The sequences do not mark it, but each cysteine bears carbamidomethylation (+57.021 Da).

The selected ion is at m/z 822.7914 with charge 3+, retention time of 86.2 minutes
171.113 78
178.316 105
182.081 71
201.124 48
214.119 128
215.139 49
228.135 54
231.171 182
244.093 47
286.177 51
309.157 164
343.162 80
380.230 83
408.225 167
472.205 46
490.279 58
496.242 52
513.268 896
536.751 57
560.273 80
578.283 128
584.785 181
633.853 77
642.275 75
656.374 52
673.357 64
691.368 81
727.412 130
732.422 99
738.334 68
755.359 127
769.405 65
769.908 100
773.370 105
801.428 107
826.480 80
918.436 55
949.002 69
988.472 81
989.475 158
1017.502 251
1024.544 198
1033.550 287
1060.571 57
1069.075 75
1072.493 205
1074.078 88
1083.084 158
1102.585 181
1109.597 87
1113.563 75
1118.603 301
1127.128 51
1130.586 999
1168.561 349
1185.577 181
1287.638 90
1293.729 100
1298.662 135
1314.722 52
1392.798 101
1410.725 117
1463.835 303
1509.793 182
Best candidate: VNEESTIPRSPTVVKGVAGGSVAVL
Confidence in the match: fairly high, 90%
Alternatives: -
Elemental formula: C107H184N30O36
Calculated monoisotopic mass: 2465.3490 Da
Precursor error: +1.4 ppm
Share of listed intensity explained: 26%
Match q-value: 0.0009
Source protein: Polymeric immunoglobulin receptor (PIGR, P01833)
Order taken from the database: V1-N2, S5-I7, P8-S10, P11-V13, K15-S21, V24-L25
Fragment matches: b2 = 214.119, int. GVA = 228.135, y2 = 231.171, b3 = 343.162, b4 = 472.205, b6-H2O = 642.275, b7-H2O = 755.359, b7 = 773.370, b21-H2O++ = 1024.544, b21++ = 1033.550, b22-H2O++ = 1074.078, b22++ = 1083.084, b23-H2O++ = 1109.597, b10 = 1113.563, b23++ = 1118.603, y23++ = 1127.128, b13 = 1410.725, b14 = 1509.793

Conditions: The sample is from Homo sapiens. Immunoprecipitation with anti-THP+EHP antibody; urea denaturation, TCEP reduction, chloroacetamide alkylation, PNGase F deglycosylation, trypsin/LysC or chymotrypsin digestion, C18 cleanup; Orbitrap Fusion Lumos (CID or EThcD) or Exploris 480 with FAIMS. The protease here was chymotrypsin. Which fragmentation method? HCD.